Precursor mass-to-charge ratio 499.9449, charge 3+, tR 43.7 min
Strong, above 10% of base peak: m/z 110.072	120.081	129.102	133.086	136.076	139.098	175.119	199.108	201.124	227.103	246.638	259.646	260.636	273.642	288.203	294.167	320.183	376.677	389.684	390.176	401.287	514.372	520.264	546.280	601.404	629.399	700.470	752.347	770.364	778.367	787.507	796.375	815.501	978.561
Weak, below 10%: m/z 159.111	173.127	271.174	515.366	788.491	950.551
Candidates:
#1 RHPEYSVS[Formyl]LLLR (prob. 55%)
#2 RHPEYS[Formyl]VSLLLR (prob. 30%)
Fragment annotation for the first candidate: 110.072 = imm(H) | 136.076 = imm(Y) | 175.119 = y1 | 199.108 = int(PE-CO) | 227.103 = int(PE) | 260.636 = b4^2+ | 271.174 = y2-NH3 | 288.203 = y2 | 294.167 = b2 | 376.677 = b6-H2O^2+ | 401.287 = y3 | 514.372 = y4 | 520.264 = b4 | 629.399 = y5 | 752.347 = b6-H2O | 770.364 = b6 | 815.501 = y7 | 978.561 = y8

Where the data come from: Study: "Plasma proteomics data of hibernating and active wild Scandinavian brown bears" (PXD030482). The material is from Ursus arctos arctos. Peptides were produced with trypsin as the protease. Instrument and fragmentation method: Q Exactive HF, HCD.